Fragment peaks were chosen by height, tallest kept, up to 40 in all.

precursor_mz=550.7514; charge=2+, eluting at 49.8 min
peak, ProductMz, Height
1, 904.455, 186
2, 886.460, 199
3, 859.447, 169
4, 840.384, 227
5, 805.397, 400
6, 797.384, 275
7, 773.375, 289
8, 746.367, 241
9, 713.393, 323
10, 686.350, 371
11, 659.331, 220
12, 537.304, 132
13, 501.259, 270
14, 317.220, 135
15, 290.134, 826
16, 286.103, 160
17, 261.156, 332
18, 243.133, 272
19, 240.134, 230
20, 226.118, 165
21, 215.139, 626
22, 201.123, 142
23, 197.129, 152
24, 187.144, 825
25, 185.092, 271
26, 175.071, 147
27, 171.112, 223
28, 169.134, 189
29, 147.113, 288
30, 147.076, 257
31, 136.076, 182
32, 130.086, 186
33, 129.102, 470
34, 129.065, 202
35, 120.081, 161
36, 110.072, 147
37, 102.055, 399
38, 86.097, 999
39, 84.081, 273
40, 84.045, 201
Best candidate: SSEMEYINK
Confidence: 99%
Mods: none
Formula: C46H73N11O18S
Precursor mass error: +2.4 ppm
Explained intensity: 37%
Bond coverage: 5 of 8
Protein match: ATP-dependent RNA helicase TDRD9 (Tdrd9, Q14BI7)
Residues: 80-88
Taxon: Mus musculus
Order taken from the database: M4-E5, Y6-I7
Interpreted peaks:
- immonium E-H2O, 84.05
- immonium K-NH3, 84.08
- immonium L/I, 86.10
- immonium E, 102.06
- y1-H2O, 129.10
- y1-NH3, 130.09
- immonium Y, 136.08
- a2, 147.08
- y1, 147.11
- b2, 175.07
- y2, 261.16
- b3-H2O, 286.10
- y4, 537.30
- y6, 797.38

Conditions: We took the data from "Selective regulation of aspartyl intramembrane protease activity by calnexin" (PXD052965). Sample organism: Mus musculus. Recorded for this sample: material: testis; treatment: immunoprecipitation with anti-SPPL2c beads; extract: 0.5% DDM lysate, on-bead tryptic digest. Proteins were subjected to digestion with trypsin. What were the spectra measured on? Q Exactive HF.